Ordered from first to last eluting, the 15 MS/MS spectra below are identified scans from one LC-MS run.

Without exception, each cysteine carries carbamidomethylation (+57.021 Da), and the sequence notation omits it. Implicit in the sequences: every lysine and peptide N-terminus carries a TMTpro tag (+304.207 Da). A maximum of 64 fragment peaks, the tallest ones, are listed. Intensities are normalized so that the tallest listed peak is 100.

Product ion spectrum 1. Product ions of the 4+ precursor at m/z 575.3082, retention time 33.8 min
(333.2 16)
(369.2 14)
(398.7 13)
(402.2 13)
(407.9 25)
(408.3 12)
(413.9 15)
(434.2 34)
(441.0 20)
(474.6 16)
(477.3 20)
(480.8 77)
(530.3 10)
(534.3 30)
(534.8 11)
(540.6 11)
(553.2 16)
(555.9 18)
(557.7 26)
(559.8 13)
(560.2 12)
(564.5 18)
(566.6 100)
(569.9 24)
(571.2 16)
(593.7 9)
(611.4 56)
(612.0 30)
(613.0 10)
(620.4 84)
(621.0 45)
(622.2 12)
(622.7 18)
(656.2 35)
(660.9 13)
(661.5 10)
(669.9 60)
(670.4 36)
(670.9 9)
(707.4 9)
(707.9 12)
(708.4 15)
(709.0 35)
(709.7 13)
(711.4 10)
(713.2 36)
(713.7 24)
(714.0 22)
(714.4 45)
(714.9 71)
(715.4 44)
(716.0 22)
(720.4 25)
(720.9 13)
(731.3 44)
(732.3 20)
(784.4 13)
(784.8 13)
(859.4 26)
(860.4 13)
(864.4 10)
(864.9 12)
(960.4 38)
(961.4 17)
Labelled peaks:
mz,ion
620.4,b6^2+
480.8,y8^2+
669.9,b7^2+
731.3,y6
960.4,y8
656.2,b12^3+
709.0,b14^3+
434.2,y4
534.3,b4^2+
859.4,y7
720.4,b8^2+
569.9,b5^2+
477.3,b3^2+
732.3,y6 M+1
961.4,y8 M+1
571.2,y5
333.2,y3
369.2,b1^2+
784.4,b9^2+
860.4,y7 M+1
864.4,b10^2+
530.3,y9^2+
Matches:
  KSENATVTQCHTGTR: confident
Monoisotopic mass: 2297.2043 Da; Precursor mass error: -0.3 ppm; Explained intensity: 41%; Protein: Bifunctional protein FolD (folD, A0ABY3WE65); Protein's organism: Streptomyces formicae

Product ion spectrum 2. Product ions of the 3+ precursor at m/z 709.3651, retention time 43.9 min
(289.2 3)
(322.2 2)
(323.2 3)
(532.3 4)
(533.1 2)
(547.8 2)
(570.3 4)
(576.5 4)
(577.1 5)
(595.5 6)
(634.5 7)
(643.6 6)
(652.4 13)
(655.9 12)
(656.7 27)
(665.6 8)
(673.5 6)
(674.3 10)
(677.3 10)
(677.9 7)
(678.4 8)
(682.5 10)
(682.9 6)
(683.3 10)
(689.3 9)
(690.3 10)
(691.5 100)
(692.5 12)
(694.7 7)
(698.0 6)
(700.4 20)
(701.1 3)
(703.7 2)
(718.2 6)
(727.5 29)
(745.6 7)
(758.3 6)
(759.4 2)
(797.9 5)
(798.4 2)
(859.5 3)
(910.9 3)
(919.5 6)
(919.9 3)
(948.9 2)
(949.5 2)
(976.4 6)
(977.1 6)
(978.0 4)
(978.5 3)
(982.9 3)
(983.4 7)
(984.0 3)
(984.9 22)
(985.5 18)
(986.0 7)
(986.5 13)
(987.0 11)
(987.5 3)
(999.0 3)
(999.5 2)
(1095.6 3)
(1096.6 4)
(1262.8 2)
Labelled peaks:
mz,ion
674.3,a3
634.5,b7^2+
919.5,b12^2+
976.4,b13^2+
758.3,y6
797.9,b10^2+
532.3,y4
859.5,y7
289.2,y2
759.4,y6 M+1
Matches:
  LRQHNWQTPENENR: probable
Monoisotopic mass: 2125.0738 Da; Precursor mass error: -0.1 ppm; Explained intensity: 10%; Protein: Single-stranded DNA-binding protein (KY5_2580, A0A291Q7S6); Protein's organism: Streptomyces formicae

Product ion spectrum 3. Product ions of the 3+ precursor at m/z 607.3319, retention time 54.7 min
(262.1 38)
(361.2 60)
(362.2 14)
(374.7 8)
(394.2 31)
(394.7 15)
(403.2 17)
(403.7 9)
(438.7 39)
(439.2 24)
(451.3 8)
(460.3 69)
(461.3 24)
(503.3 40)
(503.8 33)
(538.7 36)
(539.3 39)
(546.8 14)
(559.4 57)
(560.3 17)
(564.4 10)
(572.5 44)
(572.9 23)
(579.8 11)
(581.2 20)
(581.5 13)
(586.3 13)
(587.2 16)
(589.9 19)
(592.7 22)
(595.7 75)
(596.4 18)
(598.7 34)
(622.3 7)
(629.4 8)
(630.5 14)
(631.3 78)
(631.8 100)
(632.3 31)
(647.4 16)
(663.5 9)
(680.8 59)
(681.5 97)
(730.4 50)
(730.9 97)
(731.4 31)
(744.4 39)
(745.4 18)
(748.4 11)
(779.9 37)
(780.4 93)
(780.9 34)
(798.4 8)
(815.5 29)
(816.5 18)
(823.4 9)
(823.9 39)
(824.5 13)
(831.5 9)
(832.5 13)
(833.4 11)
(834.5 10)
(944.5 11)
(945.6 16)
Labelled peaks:
mz,ion
780.4,b14^2+
631.3,b11^2+
595.7,b10^2+
460.3,y4
361.2,y3
680.8,b12^2+
559.4,y5
730.4,b13^2+ or b5-H2O
503.3,b8^2+
744.4,y7
823.9,b15^2+
262.1,y2
538.7,b9^2+
815.5,y8
461.3,y4 M+1
816.5,y8 M+1
745.4,y7 M+1
560.3,y5 M+1
647.4,b4
630.5,y6
362.2,y3 M+1
944.5,y9
748.4,b5
629.4,b4-H2O
798.4,y8-NH3
374.7,b5^2+
622.3,b11-H2O^2+
Matches:
  VDGATGAEANAVVVSR: confident
Monoisotopic mass: 1818.9760 Da; Precursor mass error: -1.2 ppm; Explained intensity: 49%; Protein: DNA-directed RNA polymerase specialized sigma24 family protein (KY5_2215, A0A291Q6W4); Protein's organism: Streptomyces formicae

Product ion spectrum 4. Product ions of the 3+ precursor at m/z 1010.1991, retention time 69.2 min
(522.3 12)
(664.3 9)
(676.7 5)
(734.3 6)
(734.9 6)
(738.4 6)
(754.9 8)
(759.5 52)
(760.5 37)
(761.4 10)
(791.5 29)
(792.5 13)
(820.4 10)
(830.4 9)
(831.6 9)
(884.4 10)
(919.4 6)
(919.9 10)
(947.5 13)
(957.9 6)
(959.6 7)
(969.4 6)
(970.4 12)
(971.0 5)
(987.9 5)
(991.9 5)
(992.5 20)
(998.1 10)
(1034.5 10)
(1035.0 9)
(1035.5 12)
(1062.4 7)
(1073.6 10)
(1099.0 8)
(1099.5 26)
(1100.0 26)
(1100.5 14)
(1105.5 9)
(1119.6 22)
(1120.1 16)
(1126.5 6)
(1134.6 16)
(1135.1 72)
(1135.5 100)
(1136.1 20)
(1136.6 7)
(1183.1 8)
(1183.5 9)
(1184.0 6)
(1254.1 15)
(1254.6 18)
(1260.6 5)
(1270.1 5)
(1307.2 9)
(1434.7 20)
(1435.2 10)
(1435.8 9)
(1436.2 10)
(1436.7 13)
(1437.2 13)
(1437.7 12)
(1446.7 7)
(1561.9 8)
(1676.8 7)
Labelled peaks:
mz,ion
791.5,y5
1119.6,b15^2+
1254.6,b18^2+
792.5,y5 M+1
522.3,y2
820.4,b5
1034.5,b7
998.1,y13^2+
664.3,b3
1105.5,b8
1183.5,y17^2+
1561.9,b12
1676.8,b13
1446.7,b11
734.3,y8^2+
919.4,b6
Matches:
  EDDGVVDAEIVDDEKPGDAK: probable
Monoisotopic mass: 3027.5706 Da; Precursor mass error: +1.6 ppm; Explained intensity: 20%; Protein: Chaperone protein DnaK (dnaK, A0A291QBS4); Protein's organism: Streptomyces formicae

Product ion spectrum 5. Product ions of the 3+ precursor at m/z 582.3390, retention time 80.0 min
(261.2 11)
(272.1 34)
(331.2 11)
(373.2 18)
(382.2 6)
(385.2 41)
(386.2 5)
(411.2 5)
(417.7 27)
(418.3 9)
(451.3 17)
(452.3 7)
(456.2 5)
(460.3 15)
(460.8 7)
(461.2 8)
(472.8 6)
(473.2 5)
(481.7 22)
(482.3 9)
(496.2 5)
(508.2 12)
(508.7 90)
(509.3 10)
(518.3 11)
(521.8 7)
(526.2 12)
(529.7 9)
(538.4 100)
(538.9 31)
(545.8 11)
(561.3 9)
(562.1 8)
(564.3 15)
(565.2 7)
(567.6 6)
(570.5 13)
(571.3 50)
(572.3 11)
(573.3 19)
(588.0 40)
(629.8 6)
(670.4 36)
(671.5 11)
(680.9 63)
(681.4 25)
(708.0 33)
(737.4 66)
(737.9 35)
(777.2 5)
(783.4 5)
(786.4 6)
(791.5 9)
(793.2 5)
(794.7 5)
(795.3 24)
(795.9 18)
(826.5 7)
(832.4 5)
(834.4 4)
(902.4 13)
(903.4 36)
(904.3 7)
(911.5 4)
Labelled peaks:
mz,ion
538.4,b9^2+
737.4,b12^2+
680.9,b11^2+
571.3,y4
385.2,y3
588.0,b10^2+
670.4,y5
272.1,y2
417.7,b7^2+
481.7,b8^2+
572.3,y4 M+1
671.5,y5 M+1
472.8,b8-H2O^2+
386.2,y3 M+1
783.4,y6
456.2,y7^2+
911.5,y7
834.4,b7
Matches:
  AASATGAQLVWIPR: probable
Monoisotopic mass: 1743.9956 Da; Precursor mass error: -0.3 ppm; Explained intensity: 45%; Protein: NADH-quinone oxidoreductase (KY5_4713, A0A291QDF5); Protein's organism: Streptomyces formicae

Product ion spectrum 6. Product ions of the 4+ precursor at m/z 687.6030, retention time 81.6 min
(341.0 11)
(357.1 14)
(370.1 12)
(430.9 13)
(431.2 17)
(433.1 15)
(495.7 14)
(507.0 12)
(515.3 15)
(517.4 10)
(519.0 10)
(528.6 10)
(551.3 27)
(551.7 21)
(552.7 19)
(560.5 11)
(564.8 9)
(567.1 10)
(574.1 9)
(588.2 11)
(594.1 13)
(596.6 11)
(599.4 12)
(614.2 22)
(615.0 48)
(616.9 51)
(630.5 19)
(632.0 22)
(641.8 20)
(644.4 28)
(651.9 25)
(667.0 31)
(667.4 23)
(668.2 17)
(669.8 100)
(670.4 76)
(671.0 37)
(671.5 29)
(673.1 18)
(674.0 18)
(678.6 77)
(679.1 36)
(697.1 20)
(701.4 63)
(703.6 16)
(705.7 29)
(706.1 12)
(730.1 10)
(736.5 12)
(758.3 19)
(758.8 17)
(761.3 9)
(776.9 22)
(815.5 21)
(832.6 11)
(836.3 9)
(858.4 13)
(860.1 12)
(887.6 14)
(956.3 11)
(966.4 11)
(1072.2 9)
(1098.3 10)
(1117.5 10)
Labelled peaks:
mz,ion
701.4,y6
616.9,b9^2+
644.4,y5
758.3,y14^2+
515.3,y4
887.6,y8
832.6,b5
517.4,b2
761.3,b4
Matches:
  LVDEAGTELTEDGPESVGEIQVR: probable
Monoisotopic mass: 2746.3833 Da; Precursor mass error: -0.2 ppm; Explained intensity: 16%; Protein: Putative fatty acid synthase (KY5_2506, A0A291Q7X1); Protein's organism: Streptomyces formicae

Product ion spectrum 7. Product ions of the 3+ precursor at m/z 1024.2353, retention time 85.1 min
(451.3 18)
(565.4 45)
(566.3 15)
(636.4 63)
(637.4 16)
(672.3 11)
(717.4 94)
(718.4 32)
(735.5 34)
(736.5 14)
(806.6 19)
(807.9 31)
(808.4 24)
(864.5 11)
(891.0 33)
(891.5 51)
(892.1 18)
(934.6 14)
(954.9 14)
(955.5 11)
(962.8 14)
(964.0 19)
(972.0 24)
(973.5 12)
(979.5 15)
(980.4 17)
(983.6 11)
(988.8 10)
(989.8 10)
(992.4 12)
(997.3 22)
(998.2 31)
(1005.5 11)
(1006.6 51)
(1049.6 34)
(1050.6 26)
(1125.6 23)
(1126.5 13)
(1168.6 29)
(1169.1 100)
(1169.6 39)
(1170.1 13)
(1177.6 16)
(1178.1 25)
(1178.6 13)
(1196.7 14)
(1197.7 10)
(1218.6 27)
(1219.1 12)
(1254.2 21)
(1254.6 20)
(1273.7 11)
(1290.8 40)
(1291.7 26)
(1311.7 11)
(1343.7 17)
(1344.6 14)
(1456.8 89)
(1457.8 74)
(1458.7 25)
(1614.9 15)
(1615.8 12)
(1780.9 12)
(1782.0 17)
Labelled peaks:
mz,ion
1169.1,b21^2+
717.4,b5
1456.8,b12
1457.8,b12 M+1
636.4,y3
891.5,b15^2+
565.4,y2
1290.8,y10
1049.6,y7
735.5,y4
718.4,b5 M+1
807.9,y13^2+
1218.6,b22^2+
1291.7,y10 M+1
1050.6,y7 M+1
1178.1,y20^2+
1125.6,b9
806.6,y5
451.3,y1
1343.7,b11
1782.0,b15 M+1
637.4,y3 M+1
566.3,y2 M+1
1614.9,y13
954.9,b17^2+
736.5,y4 M+1
1344.6,b11 M+1
1196.7,b10
934.6,y6
1126.5,b9 M+1
1615.8,y13 M+1
1780.9,b15
973.5,y16^2+
1273.7,y10-NH3
864.5,y14^2+
672.3,b11^2+
1197.7,b10 M+1
Matches:
  VAGGQPPDVAM[+15.9949]LPQVGAIDQAVANK: confident
Monoisotopic mass: 3069.6778 Da; Precursor mass error: +2.0 ppm; Explained intensity: 67%; Protein: Alpha-glucosides-binding periplasmic protein AglE (KY5_3136, A0A291Q9P4); Protein's organism: Streptomyces formicae

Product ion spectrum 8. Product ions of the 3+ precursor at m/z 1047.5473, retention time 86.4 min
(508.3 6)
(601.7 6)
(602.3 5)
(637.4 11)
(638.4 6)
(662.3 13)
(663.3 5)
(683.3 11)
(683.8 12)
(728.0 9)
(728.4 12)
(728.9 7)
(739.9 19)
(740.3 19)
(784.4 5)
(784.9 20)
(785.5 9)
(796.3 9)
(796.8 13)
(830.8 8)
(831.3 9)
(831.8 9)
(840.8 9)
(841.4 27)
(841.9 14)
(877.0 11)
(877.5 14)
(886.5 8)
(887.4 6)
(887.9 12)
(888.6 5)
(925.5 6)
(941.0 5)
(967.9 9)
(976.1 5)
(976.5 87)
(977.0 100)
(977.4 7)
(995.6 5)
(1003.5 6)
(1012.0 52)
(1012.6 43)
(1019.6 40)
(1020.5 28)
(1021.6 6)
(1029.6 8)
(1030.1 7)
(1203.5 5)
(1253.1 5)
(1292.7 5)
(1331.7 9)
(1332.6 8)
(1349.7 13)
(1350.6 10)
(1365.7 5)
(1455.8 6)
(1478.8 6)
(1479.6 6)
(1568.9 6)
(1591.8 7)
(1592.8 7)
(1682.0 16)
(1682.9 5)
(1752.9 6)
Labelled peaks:
mz,ion
1019.6,y7
1020.5,y7 M+1
739.9,b11^2+
796.8,b12^2+
662.3,b4
1349.7,y11
683.3,b10^2+
637.4,y3
1350.6,y11 M+1
1331.7,y11-H2O
831.8,y14^2+
1591.8,b12
1592.8,b12 M+1
1478.8,b11
1479.6,b11 M+1
508.3,y2
1292.7,y10
1365.7,b10
663.3,b4 M+1
Matches:
  ANATPENAEYLLSLGDGTPDGIEGK: probable
Monoisotopic mass: 3139.6170 Da; Precursor mass error: +1.0 ppm; Explained intensity: 26%; Protein: Glucokinase (KY5_2111c, A0A291Q5Y2); Protein's organism: Streptomyces formicae

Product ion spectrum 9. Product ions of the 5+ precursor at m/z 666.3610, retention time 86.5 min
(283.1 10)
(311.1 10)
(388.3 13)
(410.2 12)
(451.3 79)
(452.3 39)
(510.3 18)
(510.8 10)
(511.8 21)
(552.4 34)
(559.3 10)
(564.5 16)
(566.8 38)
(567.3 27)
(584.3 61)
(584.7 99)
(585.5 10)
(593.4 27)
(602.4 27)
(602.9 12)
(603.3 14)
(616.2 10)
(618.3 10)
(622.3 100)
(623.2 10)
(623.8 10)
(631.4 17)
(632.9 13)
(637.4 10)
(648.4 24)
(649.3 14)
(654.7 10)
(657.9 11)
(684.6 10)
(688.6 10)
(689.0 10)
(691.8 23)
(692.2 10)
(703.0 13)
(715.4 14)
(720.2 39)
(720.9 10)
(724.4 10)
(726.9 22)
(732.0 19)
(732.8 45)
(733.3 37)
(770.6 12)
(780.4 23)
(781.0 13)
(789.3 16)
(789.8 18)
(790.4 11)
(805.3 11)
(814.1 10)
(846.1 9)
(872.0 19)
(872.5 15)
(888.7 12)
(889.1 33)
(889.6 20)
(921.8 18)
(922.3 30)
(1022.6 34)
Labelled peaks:
mz,ion
451.3,y1
732.8,y14^3+ or y10^2+
552.4,y2
872.5,b7-H2O
715.4,y3
618.3,b3
Matches:
  IAESGGAELADKLEAEGYEAYTK: probable
Monoisotopic mass: 3326.7704 Da; Precursor mass error: -0.5 ppm; Explained intensity: 14%; Protein: Iron-sulfur cluster assembly ATPase protein SufC (KY5_1843c, A0A291Q538); Protein's organism: Streptomyces formicae

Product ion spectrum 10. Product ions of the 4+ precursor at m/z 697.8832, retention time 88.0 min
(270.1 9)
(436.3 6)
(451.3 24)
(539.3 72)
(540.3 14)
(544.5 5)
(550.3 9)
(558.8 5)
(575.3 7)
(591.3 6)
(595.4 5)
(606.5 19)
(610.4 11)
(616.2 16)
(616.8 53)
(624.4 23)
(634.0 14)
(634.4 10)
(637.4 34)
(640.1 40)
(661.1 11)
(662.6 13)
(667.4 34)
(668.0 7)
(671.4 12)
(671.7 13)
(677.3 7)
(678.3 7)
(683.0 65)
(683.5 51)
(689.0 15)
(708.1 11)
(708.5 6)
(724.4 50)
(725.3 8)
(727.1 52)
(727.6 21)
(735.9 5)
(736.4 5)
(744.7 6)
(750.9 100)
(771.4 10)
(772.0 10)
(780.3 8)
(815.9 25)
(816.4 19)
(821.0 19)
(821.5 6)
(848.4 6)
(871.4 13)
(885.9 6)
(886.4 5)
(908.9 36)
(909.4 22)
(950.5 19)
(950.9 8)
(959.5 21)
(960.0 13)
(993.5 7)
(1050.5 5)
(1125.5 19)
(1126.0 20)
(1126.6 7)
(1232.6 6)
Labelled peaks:
mz,ion
539.3,y5
724.4,y8
908.9,b13^2+
667.4,y7
815.9,b12^2+
959.5,b14^2+
1126.0,b18^2+
950.5,b14-H2O^2+
540.3,y5 M+1
871.4,y9
610.4,y6
634.4,b9^2+
771.4,b11-H2O^2+
270.1,y5^2+
725.3,y8 M+1
780.3,b11^2+
436.3,y9^2+
Matches:
  ILTVRPEPGEYAWTFGGAPPVAR: probable
Monoisotopic mass: 2787.5033 Da; Precursor mass error: +0.2 ppm; Explained intensity: 31%; Protein: Amidase (KY5_0557, A0A291Q255); Protein's organism: Streptomyces formicae

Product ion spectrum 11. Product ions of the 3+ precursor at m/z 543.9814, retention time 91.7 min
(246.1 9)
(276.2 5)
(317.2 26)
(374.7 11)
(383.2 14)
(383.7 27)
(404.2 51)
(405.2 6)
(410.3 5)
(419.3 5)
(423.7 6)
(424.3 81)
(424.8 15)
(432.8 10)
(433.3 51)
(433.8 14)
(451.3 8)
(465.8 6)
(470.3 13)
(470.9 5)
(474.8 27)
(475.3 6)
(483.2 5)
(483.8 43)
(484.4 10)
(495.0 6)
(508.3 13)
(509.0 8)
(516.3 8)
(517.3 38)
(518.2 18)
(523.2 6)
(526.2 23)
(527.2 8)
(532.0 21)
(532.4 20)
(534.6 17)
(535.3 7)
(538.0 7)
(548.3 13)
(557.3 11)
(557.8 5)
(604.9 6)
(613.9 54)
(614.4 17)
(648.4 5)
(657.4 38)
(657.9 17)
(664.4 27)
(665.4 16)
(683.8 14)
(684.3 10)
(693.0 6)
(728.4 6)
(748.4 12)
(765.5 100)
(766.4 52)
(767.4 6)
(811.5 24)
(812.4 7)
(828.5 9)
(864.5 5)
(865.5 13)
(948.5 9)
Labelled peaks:
mz,ion
765.5,y7
613.9,y11^2+ or b8^2+
404.2,y4
657.4,b9^2+
517.3,y5
664.4,y6
317.2,y3
383.2,y7^2+
865.5,b5
548.3,b7-H2O^2+
748.4,b4-H2O or y7-NH3
557.3,b7^2+
432.8,y8^2+
246.1,y2
948.5,y9-NH3 or b6-H2O
728.4,b11^2+
423.7,y8-H2O^2+
405.2,y4 M+1
693.0,b10^2+
483.2,y9^2+
864.5,y8
Matches:
  VFNTVTFLSAAR: confident
Monoisotopic mass: 1628.9211 Da; Precursor mass error: +0.8 ppm; Explained intensity: 40%; Protein: Methyltransferase type 11 domain-containing protein (KY5_3433c, A0A291Q9R9); Protein's organism: Streptomyces formicae

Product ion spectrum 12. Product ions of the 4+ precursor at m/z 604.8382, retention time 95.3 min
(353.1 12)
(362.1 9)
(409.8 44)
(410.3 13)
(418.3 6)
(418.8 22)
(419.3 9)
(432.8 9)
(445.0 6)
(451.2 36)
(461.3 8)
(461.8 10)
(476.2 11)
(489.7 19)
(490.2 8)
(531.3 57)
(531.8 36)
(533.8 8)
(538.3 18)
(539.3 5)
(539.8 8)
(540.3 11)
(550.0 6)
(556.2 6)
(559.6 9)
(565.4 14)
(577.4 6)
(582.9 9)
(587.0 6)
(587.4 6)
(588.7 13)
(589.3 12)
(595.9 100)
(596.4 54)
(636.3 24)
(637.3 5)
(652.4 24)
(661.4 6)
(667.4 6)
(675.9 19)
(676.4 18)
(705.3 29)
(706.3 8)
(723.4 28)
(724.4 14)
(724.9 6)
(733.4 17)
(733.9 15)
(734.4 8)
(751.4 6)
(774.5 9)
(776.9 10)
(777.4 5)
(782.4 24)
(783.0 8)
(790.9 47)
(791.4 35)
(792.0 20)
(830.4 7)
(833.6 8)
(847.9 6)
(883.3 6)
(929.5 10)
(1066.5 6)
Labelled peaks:
mz,ion
790.9,y11^2+
451.2,y1
705.3,b4-H2O
723.4,b4
652.4,y3
636.3,b3
675.9,y9^2+
538.3,y2
733.4,y10^2+
565.4,b2
724.4,b4 M+1
776.9,b11^2+
432.8,y5^2+
833.6,b12^2+
706.3,b4-H2O M+1
751.4,y4
1066.5,b7
539.3,y2 M+1
637.3,b3 M+1
Matches:
  MEASLDDPYILIVNSK: confident
Monoisotopic mass: 2415.3216 Da; Precursor mass error: +0.8 ppm; Explained intensity: 32%; Protein: Chaperonin GroEL (groEL, A0A291QB28); Protein's organism: Streptomyces formicae

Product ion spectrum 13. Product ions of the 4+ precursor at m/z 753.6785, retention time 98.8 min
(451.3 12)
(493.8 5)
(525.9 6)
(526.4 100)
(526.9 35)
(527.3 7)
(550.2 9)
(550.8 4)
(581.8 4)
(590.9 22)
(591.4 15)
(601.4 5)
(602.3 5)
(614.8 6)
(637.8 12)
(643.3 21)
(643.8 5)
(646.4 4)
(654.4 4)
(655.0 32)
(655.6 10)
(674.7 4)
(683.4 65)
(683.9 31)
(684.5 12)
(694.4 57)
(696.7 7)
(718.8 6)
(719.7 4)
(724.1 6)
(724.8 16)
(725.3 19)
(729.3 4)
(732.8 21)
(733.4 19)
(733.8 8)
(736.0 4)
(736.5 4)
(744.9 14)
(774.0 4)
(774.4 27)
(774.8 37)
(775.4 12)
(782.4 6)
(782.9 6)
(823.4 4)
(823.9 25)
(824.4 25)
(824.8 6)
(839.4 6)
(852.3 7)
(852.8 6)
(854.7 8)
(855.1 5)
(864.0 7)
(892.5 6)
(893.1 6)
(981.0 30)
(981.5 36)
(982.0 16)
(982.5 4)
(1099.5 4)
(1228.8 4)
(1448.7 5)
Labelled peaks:
mz,ion
526.4,y4^2+
683.4,y7^2+
774.8,b10^2+
655.0,y6^2+
981.0,b14^2+
824.4,b11^2+
590.9,y5^2+
732.8,y8^2+
643.3,b8^2+
724.8,b9^2+
451.3,y1
864.0,y10^2+
782.4,y9^2+
892.5,y11^2+
839.4,b4
1448.7,b9
1228.8,b7
1099.5,b6
Matches:
  EIYEFLEGYVVGQEPAKK: confident
Monoisotopic mass: 3010.6837 Da; Precursor mass error: +0.4 ppm; Explained intensity: 45%; Protein: ATP-dependent Clp protease ATP-binding subunit ClpX (clpX, A0A291Q880); Protein's organism: Streptomyces formicae

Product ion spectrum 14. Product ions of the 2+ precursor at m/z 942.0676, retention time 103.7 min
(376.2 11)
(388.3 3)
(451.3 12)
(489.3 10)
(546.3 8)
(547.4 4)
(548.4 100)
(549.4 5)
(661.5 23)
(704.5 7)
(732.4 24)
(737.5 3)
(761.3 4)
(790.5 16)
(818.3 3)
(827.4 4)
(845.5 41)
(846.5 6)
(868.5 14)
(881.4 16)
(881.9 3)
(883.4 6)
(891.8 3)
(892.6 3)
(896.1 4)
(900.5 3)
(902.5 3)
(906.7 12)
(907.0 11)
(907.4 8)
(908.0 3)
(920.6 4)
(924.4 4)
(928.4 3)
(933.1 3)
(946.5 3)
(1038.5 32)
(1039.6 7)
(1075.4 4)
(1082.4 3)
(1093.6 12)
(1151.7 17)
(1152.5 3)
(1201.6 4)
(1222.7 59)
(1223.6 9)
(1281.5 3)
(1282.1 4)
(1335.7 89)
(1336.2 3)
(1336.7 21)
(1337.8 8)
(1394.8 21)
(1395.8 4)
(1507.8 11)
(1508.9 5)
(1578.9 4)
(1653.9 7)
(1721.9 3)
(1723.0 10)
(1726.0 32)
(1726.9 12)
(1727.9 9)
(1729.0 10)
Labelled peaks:
mz,ion
548.4,y2
1335.7,b9
1222.7,b8
845.5,b5
1038.5,y6
732.4,b4
661.5,y3
1394.8,y9
1151.7,y7
790.5,y4
451.3,y1
1093.6,b7
1507.8,y10
376.2,b1
489.3,b2
1223.6,b8 M+1
546.3,b3
1039.6,y6 M+1
704.5,a4
846.5,b5 M+1
549.4,y2 M+1
1508.9,y10 M+1
920.6,y5-NH3
827.4,b5-H2O
1395.8,y9 M+1
946.5,b6
933.1,precursor-H2O^2+
928.4,b6-H2O
Matches:
  ALGWITFELPK: confident
Monoisotopic mass: 1882.1214 Da; Precursor mass error: -0.4 ppm; Explained intensity: 68%; Protein: DUF4352 domain-containing protein (KY5_1063c, A0A291Q2W7); Protein's organism: Streptomyces formicae

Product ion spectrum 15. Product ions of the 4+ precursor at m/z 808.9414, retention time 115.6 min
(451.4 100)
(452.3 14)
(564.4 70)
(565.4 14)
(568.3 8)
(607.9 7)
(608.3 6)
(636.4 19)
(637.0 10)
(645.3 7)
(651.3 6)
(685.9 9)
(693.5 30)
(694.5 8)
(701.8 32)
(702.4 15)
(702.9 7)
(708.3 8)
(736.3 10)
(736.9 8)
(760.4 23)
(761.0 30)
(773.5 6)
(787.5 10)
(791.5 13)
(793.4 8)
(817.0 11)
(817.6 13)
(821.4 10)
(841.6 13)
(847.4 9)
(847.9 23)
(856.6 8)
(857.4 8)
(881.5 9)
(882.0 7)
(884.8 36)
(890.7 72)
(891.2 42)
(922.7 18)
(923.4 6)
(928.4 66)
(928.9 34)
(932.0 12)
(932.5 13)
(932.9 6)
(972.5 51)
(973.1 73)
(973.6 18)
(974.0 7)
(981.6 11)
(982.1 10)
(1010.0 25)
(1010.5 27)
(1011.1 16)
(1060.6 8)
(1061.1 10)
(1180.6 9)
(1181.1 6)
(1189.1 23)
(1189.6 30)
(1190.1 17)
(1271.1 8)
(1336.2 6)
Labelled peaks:
mz,ion
451.4,y1
564.4,y2
972.5,b16-H2O^2+
693.5,y3
1010.5,b17^2+
1189.1,b20^2+
760.4,b12^2+
636.4,y8^2+
565.4,y2 M+1
452.3,y1 M+1
932.5,b15^2+
817.0,b13^2+
981.6,b16^2+
1061.1,b18^2+
685.9,y9^2+
881.5,b14^2+
857.4,y12^2+
1271.1,b21^2+ or y20-H2O^2+
856.6,y4
694.5,y3 M+1
568.3,b8^2+
607.9,y7^2+
Matches:
  AAQVGCMLATLVIETVGTQEYELK: probable
Monoisotopic mass: 3231.7380 Da; Precursor mass error: -0.5 ppm; Explained intensity: 39%; Protein: Putative Adenosine kinase (KY5_2143c, A0A291Q602); Protein's organism: Streptomyces formicae

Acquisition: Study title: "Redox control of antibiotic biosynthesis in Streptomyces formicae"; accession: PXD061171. The sample originates from Streptomyces formicae. Recorded for this sample: material: whole-cell biomass; medium: SFM agar; time: 5 days growth. The proteins had been digested by trypsin. The instrument was Orbitrap Eclipse, and the fragmentation method was CID. Fragments were measured at unit resolution, so match them within 0.5 m/z.